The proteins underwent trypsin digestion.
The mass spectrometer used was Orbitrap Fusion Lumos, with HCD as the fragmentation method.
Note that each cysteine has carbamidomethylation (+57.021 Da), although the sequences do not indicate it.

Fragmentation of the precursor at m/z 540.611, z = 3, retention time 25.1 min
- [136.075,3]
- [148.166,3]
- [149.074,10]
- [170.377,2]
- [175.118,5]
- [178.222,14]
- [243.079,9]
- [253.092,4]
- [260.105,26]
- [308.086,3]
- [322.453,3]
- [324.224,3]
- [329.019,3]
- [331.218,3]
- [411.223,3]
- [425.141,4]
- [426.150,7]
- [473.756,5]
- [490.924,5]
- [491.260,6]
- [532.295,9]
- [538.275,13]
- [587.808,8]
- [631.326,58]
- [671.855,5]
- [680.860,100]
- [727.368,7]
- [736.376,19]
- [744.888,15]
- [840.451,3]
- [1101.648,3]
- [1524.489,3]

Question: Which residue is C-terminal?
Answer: Arginine, R.

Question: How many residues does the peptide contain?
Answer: The peptide has 14 residues.

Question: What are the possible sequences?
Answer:
1. MQVSVENTSALERR: 0.99

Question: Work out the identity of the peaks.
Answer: 175.118 (y1), 331.218 (y2), 473.756 (y8^2), 538.275 (y9^2), 587.808 (y10^2), 631.326 (y11^2), 680.860 (y12^2), 744.888 (y13^2), 260.105 (b2), 671.855 (y12-H2O^2), 736.376 (y13-NH3^2), 243.079 (b2-NH3)

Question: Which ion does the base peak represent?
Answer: Assignment for m/z 680.860: y12^2, i.e. the last 12 residues (VSVENTSALERR), charge 2+.

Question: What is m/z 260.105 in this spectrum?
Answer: mz=260.105; ion=b2; description=the first 2 residues (MQ), charge 1+